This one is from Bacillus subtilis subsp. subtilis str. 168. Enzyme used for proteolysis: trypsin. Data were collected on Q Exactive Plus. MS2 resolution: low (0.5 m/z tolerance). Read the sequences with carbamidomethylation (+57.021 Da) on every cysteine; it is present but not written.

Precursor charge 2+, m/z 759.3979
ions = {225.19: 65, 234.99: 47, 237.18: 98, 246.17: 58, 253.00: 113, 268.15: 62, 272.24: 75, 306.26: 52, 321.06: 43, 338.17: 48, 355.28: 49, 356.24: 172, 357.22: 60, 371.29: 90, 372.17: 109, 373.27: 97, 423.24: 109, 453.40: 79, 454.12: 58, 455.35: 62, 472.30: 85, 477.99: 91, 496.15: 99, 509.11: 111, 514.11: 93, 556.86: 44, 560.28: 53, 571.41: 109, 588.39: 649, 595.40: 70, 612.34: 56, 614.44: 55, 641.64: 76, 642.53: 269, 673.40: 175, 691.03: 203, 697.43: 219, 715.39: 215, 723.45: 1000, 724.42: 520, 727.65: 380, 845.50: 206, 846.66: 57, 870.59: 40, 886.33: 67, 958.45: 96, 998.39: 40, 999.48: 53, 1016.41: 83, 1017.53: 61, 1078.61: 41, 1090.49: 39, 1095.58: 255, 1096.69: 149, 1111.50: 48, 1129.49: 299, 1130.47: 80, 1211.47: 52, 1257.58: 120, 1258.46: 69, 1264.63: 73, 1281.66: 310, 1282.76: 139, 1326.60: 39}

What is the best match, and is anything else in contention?
HVADHINTQIQNK - 99%

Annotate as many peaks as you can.
b(2) at 237.18, y(3)-H2O at 371.29, y(3)-NH3 at 372.17, b(4) at 423.24, b(5) at 560.28, y(5)-H2O at 612.34, b(6) at 673.40, y(12)^2 at 691.03, y(7) at 845.50, y(7) iso1 at 846.66, b(8)-H2O at 870.59, y(8) at 958.45, b(9)-NH3 at 999.48, b(9) at 1016.41, b(9) iso1 at 1017.53, y(9)-NH3 at 1078.61, y(9) at 1095.58, y(9) iso1 at 1096.69, b(10)-H2O at 1111.50, b(10) at 1129.49, b(10) iso1 at 1130.47, b(11) at 1257.58, b(11) iso1 at 1258.46, y(11)-NH3 at 1264.63, y(11) at 1281.66, y(11) iso1 at 1282.76

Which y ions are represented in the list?
y7, y8, y9, y11 and y12.